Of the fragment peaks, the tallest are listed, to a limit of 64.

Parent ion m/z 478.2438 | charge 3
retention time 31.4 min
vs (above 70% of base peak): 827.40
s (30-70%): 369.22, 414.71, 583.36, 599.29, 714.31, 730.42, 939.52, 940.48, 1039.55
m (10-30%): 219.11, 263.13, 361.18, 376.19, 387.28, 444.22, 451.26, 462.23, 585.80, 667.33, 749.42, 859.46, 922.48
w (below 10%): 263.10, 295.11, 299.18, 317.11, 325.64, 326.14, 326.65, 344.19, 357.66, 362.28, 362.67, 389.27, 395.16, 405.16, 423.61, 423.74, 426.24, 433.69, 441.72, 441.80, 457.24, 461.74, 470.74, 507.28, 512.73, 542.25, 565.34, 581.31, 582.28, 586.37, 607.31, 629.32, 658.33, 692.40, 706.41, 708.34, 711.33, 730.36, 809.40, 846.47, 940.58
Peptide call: VYMVLIDHTGER (near certain, 99%)
Modifications: none; Elemental formula: C63H101N17O19S; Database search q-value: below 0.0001; Protein: 3-hydroxyisobutyryl-CoA hydrolase (CCNA_01414, A0A0H3C7V7); Protein positions: 50-61; Species: Caulobacter vibrioides
Peak annotations: 827.40 = y7; 714.31 = y6; 1039.55 = y9; 940.48 = y8; 599.29 = y5; 667.33 = y11++; 585.80 = y10++; 361.18 = y3; 922.48 = y8-H2O; 263.13 = b2; 462.23 = y4; 444.22 = y4-H2O; 809.40 = y7-H2O; 658.33 = y11-H2O++; 357.66 = y6++; 295.11 = internal YM; 461.74 = y8-H2O++; 470.74 = y8++

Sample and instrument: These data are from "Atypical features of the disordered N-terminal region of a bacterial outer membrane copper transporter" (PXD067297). Sample organism: Caulobacter vibrioides NA1000. The sample: strain: NA1000; medium: PYE. The protease here was trypsin. Instrument of acquisition: timsTOF Pro.